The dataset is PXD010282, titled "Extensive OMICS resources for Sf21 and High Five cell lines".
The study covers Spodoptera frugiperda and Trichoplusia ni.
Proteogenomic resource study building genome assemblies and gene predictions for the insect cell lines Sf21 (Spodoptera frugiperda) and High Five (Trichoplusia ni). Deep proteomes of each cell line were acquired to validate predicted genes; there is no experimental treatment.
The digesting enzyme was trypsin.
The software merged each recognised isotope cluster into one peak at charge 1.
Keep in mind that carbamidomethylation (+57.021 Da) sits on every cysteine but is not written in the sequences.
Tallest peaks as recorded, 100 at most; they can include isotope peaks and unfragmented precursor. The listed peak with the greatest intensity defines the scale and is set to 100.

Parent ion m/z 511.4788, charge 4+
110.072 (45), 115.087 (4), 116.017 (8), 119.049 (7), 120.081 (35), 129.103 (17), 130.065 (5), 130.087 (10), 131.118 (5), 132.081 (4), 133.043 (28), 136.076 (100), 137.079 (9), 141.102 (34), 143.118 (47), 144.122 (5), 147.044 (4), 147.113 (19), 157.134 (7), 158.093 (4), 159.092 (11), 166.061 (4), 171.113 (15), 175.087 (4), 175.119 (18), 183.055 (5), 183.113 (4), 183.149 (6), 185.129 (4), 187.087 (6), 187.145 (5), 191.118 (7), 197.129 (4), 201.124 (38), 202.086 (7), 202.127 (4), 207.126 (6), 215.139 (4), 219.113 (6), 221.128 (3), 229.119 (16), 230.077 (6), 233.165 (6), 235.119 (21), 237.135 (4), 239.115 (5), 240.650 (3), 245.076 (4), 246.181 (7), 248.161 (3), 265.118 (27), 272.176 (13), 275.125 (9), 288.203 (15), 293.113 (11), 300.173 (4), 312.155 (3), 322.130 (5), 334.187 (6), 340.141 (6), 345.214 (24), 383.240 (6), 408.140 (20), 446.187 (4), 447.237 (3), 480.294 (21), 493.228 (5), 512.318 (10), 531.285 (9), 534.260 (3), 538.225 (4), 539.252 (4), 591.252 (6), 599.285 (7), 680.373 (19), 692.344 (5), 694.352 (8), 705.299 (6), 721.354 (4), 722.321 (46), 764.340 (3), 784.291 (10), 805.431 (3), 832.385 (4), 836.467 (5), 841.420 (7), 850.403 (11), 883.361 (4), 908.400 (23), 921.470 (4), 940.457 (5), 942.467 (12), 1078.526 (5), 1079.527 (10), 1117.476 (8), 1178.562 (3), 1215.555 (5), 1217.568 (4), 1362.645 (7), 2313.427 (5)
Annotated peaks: 147.113: y_1; 246.181: y_2; 383.240: y_3; 480.294: y_4; 240.650: y_4 2+; 940.457: y_8; 1178.562: y_10; 1362.645: y_12; 293.113: b_2; 408.140: b_3; 129.103: y_1-H2O; 130.087: y_1-NH3; 265.118: a_2; 312.155: internal-DVP; 334.187: internal-VPH; 538.225: internal-PSTHN(deam); 110.072: immonium H; 133.043: immonium C(cam); 136.076: immonium Y; 137.079: immonium Y isotope
Match: YEDICPSTHN(deam)MDVPHVK, probable
Formula: C87H131N23O30S2
Theoretical neutral mass: 2041.8874 Da
Precursor error: -0.6 ppm
Matched intensity: 32%
Backbone bonds with an ion: 9 of 16
Protein: Eukaryotic translation initiation factor 5A (eIF-5A, P62925)
Order not fixed by the main ion series: Y1-E2, I4-C5, P6-S7, T8-H9, N10-V13